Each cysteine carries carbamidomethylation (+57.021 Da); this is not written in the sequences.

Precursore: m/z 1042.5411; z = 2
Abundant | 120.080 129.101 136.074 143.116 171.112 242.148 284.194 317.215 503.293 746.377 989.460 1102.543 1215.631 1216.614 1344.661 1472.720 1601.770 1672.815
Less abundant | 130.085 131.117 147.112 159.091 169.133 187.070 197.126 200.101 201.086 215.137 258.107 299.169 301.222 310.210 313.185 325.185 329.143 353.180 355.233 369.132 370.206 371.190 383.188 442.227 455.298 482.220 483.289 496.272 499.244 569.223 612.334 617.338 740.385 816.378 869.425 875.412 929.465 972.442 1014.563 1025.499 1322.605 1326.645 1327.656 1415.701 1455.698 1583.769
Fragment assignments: 242.148 -> LQ internal, 1472.720 -> y13, 1102.543 -> y9, 989.460 -> y8, 1215.631 -> y10, 171.112 -> b2, 1344.661 -> y11, 1601.770 -> y14, 1672.815 -> y15, 284.194 -> b3, 143.116 -> a2, 746.377 -> y6, 317.215 -> y3, 129.101 -> y1-H2O, 503.293 -> y4, 1415.701 -> y12, 617.338 -> y5, 200.101 -> QA internal, 329.143 -> QAE internal, 875.412 -> y7, 483.289 -> b5, 313.185 -> LQA internal, 258.107 -> AEG internal, 147.112 -> y1, 1583.769 -> y14-H2O, 972.442 -> y8-NH3, 371.190 -> GAEI internal, 201.086 -> AE internal, 612.334 -> b6, 187.070 -> EG internal, 1455.698 -> y13-NH3, 869.425 -> b9, 442.227 -> LQAE internal, 130.085 -> y1-NH3, 1327.656 -> y11-NH3, 355.233 -> ILQ internal, 740.385 -> b8, 159.091 -> Imm-W, 1326.645 -> y11-H2O
Assignment: GILQAEGAEIINEENWGLK, secure, 99%
Elemental formula: C92H146N24O31 | Calculated mass: 2083.0586 Da | Error: +4.3 ppm

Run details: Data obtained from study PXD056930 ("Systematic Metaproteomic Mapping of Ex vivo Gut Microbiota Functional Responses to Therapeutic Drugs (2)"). The sample: organism: human gut metagenome; material: feces (ex vivo cultured gut microbiota). Proteins were subjected to digestion with trypsin. These are HCD spectra acquired on Orbitrap Exploris 480.